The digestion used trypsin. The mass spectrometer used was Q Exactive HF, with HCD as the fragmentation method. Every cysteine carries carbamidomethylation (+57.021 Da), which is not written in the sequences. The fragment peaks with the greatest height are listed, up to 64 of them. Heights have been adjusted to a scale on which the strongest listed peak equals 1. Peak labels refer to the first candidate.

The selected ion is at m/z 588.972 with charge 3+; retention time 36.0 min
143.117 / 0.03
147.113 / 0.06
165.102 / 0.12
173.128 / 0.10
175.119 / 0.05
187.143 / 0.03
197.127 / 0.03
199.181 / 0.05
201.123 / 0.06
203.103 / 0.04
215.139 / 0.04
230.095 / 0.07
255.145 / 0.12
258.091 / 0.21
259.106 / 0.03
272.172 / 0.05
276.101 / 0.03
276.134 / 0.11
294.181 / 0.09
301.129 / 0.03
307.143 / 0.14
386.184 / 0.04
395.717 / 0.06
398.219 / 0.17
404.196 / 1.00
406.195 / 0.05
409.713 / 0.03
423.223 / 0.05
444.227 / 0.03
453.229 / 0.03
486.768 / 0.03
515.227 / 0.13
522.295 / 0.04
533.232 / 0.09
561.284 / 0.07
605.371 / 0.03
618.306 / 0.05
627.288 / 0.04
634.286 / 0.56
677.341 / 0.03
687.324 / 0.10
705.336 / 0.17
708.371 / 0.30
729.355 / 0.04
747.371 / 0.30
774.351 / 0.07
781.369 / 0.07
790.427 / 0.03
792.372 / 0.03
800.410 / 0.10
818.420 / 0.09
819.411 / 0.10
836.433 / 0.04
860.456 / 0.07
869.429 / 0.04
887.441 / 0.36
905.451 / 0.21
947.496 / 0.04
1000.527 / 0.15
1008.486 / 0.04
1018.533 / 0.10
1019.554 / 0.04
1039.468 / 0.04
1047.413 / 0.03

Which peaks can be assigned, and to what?
147.113 is y1 +K, 307.143 is y2 +C, 404.196 is y3 +P, 634.286 is y5 +TE, 747.371 is y6 +I, 860.456 is y7 +L, 398.219 is b3 +IFH, 561.284 is b4 +Y, 618.306 is b5 +G, 705.336 is b6 +S, 818.420 is b7 +I, 409.713 is b7 2+, 905.451 is b8 +S, 453.229 is b8 2+, 1018.533 is b9 +L, 386.184 is y3-H2O, 515.227 is y4-H2O, 729.355 is y6-H2O, 687.324 is b6-H2O, 800.410 is b7-H2O, 887.441 is b8-H2O, 444.227 is b8-H2O 2+, 1000.527 is b9-H2O, 677.341 is a6, 790.427 is a7, 173.128 is internal SI-CO, 187.143 is internal IT-CO, 197.127 is internal IT-H2O, 201.123 is internal SI, 215.139 is internal IT, 230.095 is internal PC-CO, 258.091 is internal PC, 301.129 is internal HY

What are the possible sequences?
IFHYGSISLITEPCK
Confidence: very strong, 99%

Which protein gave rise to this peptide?
Probable fructokinase-6, chloroplastic (At1g66430, Q9C524), residues 192 to 206; number of other genes with the same peptide: 4.